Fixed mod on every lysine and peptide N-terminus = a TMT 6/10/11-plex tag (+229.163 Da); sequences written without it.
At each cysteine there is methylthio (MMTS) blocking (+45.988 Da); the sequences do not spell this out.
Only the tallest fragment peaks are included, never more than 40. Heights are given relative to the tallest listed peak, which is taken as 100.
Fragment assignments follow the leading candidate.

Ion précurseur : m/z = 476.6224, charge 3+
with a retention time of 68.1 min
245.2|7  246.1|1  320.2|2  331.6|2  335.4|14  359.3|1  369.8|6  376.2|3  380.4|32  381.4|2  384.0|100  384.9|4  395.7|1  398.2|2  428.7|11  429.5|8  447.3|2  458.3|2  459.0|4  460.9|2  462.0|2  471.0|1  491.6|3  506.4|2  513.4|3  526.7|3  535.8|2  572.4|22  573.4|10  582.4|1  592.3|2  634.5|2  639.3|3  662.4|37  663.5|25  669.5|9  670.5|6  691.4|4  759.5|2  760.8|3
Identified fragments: 376.2 [y(1)+], 572.4 [y(3)+], 669.5 [y(4)+], 335.4 [y(4)++], 384.0 [y(5)++], 513.4 [b(3)+], 662.4 [b(4)+], 759.5 [b(5)+], 380.4 [b(5)++], 428.7 [b(6)++], 573.4 [y(3)+ 13C]
Leading candidate: AVLCPPPVK (prob. 99%)
Elemental formula: C60[13C]8H116N12[15N]2O14S2 | Cleavages seen: 5 of 8 | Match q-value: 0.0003 | Neutral mass: 1426.845 Da | Order not fixed by the main ion series: A1-L3, P7-V8

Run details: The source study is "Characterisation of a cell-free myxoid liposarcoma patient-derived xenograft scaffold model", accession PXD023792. This one is from Homo sapiens. Sample details: material: decellularised tumour scaffold; clinical group: myxoid liposarcoma. Proteins were digested with trypsin. Spectra were recorded on Orbitrap Fusion using CID fragmentation. Low-resolution MS/MS; allow 0.5 m/z on fragment masses.